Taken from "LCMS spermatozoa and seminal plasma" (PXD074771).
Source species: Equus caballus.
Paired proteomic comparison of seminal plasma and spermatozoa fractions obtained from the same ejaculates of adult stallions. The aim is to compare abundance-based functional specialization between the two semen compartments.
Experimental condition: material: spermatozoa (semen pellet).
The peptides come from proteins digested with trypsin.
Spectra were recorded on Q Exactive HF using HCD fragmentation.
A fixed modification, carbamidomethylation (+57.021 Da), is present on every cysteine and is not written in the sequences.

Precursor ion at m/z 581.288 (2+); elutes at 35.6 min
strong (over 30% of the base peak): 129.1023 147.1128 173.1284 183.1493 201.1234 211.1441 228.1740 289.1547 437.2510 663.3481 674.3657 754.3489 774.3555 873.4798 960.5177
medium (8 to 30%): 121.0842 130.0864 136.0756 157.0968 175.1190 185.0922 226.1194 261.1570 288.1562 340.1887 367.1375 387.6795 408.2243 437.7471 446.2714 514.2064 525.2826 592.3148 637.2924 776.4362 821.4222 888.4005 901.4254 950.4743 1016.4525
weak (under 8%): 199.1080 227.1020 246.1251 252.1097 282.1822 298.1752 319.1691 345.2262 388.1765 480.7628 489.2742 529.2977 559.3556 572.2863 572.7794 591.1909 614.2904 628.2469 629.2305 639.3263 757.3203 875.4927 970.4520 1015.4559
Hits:
1) (fo)-LFVHNDFNK [high]
Chemical formula: C54H76N14O15
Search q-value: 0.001
Protein match: tryptase (LOC100067932, F6UD89)
Taxon: Equus caballus
Neutral mass: 1160.561 Da
Labelled peaks: 129.1023: y1-H2O; 130.0864: y1-NH3; 147.1128: y1; 261.1570: y2; 289.1547: b2; 367.1375: HND internal; 387.6795: y6++; 408.2243: y3; 514.2064: HNDF internal; 525.2826: b4; 572.2863: precursor-H2O++; 572.7794: precursor-NH3++; 637.2924: y5; 639.3263: b5; 754.3489: b6; 757.3203: y6-NH3; 774.3555: y6; 901.4254: b7; 1015.4559: b8; 1016.4525: b8 13C